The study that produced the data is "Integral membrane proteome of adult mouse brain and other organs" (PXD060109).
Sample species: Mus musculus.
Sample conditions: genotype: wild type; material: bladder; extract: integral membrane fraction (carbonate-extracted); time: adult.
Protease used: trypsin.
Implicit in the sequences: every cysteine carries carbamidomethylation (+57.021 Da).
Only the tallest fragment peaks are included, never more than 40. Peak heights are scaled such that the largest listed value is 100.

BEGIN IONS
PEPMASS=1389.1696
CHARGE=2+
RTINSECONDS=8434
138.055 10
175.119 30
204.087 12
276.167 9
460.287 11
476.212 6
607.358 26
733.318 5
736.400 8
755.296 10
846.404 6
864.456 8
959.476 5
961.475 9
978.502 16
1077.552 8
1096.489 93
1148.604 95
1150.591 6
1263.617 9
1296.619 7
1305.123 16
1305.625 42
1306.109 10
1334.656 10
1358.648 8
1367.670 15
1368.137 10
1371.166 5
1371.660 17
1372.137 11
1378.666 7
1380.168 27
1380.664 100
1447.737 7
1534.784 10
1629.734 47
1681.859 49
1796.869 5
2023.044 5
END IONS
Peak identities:
175.12	y1 +R
276.17	y2 +T
460.29	y4 +LA
607.36	y5 +F
736.40	y6 +E
864.46	y7 +Q
978.50	y8 +N
1077.55	y9 +V
1148.60	y10 +A
1263.62	y11 +D
1334.66	y12 +A
1447.74	y13 +L
1534.78	y14 +S
1681.86	y15 +F
1796.87	y16 +D
2023.04	y18 +LL
1305.12	y24++
476.21	b5
755.30	b8 +AGE(na)
1096.49	b11 +LLD
1629.73	b16
961.48	y8-NH3
1296.62	y24-NH3++
1380.17	prec-H2O++
1380.66	prec-NH3++
1305.63	y24++ 13C
Assignment: APSYGAGELLDFSLADAVNQEFLATR and a sodium ion in place of a proton (+21.982 Da), position not fixed by the fragments [90%]
Protein match: Desmin (Des, P31001)
Protein positions: 79-104
Taxon: Mus musculus
Observed mass: 2776.325 Da